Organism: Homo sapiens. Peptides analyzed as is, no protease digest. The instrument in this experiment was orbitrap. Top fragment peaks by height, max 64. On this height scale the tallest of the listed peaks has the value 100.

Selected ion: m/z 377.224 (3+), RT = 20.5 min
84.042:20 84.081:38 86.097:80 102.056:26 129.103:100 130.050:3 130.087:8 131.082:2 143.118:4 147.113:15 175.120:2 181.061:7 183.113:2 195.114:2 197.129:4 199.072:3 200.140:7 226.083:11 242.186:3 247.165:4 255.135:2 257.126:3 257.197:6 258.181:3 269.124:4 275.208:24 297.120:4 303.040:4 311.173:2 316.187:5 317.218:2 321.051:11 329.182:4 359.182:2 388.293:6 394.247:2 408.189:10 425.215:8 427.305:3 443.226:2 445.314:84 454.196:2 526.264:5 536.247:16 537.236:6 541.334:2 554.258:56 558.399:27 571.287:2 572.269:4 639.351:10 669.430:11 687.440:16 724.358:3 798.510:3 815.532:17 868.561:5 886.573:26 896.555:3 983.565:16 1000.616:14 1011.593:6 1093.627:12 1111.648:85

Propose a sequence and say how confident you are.
* ENAKEIGIKK (prob. 99%)

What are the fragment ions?
immonium K-NH3 84.08, immonium L/I 86.10, a1 102.06, y1-H2O 129.10, y1-NH3 130.09, y1 147.11, internal AK 200.14, b2-H2O 226.08, internal IK 242.19, y2-H2O 257.20, y2-NH3 258.18, y2 275.21, b3-H2O 297.12, internal AKE-H2O 311.17, internal AKE 329.18, y3 388.29, b4-H2O 425.22, y4-H2O 427.31, b4 443.23, y4 445.31, b5-H2O 554.26, y5 558.40, b5 572.27, y6-H2O 669.43, y6 687.44, b7-H2O 724.36, y7-NH3 798.51, y7 815.53, y8-H2O 868.56, y8 886.57, y9 1000.62

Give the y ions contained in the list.
y1, y2, y3, y4, y5, y6, y7, y8 and y9.

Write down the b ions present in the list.
b4 and b5.

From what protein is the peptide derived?
Phosphatidylcholine translocator ABCB4 (ABCB4, P21439), residues 284 to 293.